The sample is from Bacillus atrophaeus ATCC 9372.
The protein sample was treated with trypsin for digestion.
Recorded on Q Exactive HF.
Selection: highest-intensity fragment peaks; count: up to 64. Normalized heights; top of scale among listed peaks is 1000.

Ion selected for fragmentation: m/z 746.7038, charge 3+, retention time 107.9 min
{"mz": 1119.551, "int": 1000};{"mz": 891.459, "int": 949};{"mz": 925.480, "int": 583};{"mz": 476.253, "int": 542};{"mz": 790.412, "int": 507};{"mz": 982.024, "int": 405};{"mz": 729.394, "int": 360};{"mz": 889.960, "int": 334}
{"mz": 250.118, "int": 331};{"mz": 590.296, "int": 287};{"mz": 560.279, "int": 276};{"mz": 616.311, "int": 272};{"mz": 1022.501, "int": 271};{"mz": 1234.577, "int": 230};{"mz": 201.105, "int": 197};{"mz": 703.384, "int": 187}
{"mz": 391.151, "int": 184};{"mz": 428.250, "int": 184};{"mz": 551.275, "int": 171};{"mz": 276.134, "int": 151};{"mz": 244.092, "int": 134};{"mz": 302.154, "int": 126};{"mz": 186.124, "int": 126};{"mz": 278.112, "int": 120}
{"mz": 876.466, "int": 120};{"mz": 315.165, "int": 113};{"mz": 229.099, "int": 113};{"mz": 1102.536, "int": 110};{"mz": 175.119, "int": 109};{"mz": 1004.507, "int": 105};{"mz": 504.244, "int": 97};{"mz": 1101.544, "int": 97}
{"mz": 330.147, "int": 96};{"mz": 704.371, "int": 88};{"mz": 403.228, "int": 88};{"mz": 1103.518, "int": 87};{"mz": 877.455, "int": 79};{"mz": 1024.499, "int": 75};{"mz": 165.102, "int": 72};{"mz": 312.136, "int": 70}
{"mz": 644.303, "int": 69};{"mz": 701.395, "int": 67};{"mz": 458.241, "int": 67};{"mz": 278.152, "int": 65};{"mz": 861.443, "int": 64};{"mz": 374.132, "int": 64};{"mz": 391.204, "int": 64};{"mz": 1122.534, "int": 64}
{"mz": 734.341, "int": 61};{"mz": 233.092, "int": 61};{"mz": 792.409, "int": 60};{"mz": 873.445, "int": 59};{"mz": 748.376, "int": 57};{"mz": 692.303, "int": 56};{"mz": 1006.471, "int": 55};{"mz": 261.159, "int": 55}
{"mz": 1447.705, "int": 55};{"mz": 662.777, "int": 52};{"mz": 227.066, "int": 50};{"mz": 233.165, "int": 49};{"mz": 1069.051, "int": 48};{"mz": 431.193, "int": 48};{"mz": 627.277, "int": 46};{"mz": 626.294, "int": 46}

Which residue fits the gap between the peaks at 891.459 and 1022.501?
It works out to 131.042, which fits methionine (M) (residue mass 131.040).

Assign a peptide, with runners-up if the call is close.
1. GKEIGMIFQDPMTSLNPTMK (99%)

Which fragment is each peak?
278.152 (y2 +MK); 476.253 (y4 +PT); 590.296 (y5 +N); 703.384 (y6 +L); 790.412 (y7 +S); 891.459 (y8 +T); 1022.501 (y9 +M); 1234.577 (y11 +DP); 186.124 (b2 +GK); 315.165 (b3 +E); 428.250 (b4 +I); 616.311 (b6 +GM); 729.394 (b7 +I); 876.466 (b8 +F); 1119.551 (b10 +QD); 560.279 (b10^2); 458.241 (y4-18); 873.445 (y8-18); 1101.544 (b10-18); 551.275 (b10-18^2); 201.105 (internal PM-28); 229.099 (internal PM); 233.165 (internal IF-28); 244.092 (internal QD); 261.159 (internal IF); 276.134 (internal FQ); 302.154 (internal IGM); 312.136 (internal PMT-18); 330.147 (internal PMT); 431.193 (internal EIGM); 504.244 (internal IFQD); 644.303 (internal PMTSLN)

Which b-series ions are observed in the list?
b2, b3, b4, b6, b7, b8 and b10.